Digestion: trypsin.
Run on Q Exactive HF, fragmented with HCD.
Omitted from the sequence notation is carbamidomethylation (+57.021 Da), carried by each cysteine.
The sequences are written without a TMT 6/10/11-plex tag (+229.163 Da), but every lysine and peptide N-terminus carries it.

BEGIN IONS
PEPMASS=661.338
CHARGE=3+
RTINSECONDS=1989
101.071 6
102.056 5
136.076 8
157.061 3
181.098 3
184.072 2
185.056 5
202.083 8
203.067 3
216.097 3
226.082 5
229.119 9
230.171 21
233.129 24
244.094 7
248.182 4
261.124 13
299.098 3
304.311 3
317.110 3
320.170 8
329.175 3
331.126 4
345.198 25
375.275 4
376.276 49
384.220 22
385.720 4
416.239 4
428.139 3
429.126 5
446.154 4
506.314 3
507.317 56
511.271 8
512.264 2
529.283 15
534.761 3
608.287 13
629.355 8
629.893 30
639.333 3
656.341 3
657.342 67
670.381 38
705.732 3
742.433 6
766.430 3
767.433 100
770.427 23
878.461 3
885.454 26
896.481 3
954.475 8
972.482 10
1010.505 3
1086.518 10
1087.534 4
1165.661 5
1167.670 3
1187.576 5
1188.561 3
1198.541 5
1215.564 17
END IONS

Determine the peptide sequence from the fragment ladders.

With a charge of 3+, the precursor at m/z 661.338 amounts to 1980.992 Da as a neutral molecule.

Start at 19.018 (water plus a proton) and follow the y series from the C-terminus:
y1 376.276: +357.258 = K(+229.16)
y2 507.317: +131.041 = M
y3 670.381: +163.064 = Y
y4 767.433: +97.052 = P
y5 896.481: +129.048 = E
Remaining mass between the last y ion and MH+: 1085.52 = a gap (residues unknown)

b ions read from the N-terminal end; the starting point is a proton (1.007):
b1 345.198: +344.191 = D with the terminal +229.16
b3 529.283: +184.085 = a gap, perhaps P + S
b4 657.342: +128.059 = Q
b5 770.427: +113.085 = L/I
b6 885.454: +115.027 = D
b7 972.482: +87.028 = S
b9 1215.564: +243.082 = a gap, perhaps D + Q, or E + N, or G + W

b 972.482 plus y 896.481 differs from the neutral mass plus two protons by 114.04 = N

Putting the steps together: D[184.085 Da]QLDSNEPYMK. This is not a full sequence. L = Leu or Ile.

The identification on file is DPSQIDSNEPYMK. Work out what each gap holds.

PS accounts for the 184.085 gap (calc. 184.085).
Its calculated mass is 1980.987 Da, and the precursor gives 1980.992.

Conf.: high, 99%
Labelled peaks:
101.071 Q immonium
102.056 E immonium
136.076 Y immonium
184.072 internal-SN-18
185.056 internal-DS-18
202.083 internal-SN
203.067 internal-DS
216.097 internal-SQ
226.082 internal-NE-18
229.119 internal-ID
230.171 tag ion
233.129 internal-PY-28
244.094 internal-NE
261.124 internal-PY
299.098 internal-DSN-18
317.110 internal-DSN
331.126 internal-SNE
345.198 b(1)
376.276 y(1)
384.220 y(4)^2
446.154 internal-DSNE
507.317 y(2)
511.271 b(3)-18
529.283 b(3)
639.333 b(4)-18
657.342 b(4)
670.381 y(3)
742.433 a(5)
767.433 y(4)
770.427 b(5)
878.461 y(5)-18
885.454 b(6)
896.481 y(5)
954.475 b(7)-18
972.482 b(7)
1187.576 a(9)
1198.541 b(9)-17
1215.564 b(9)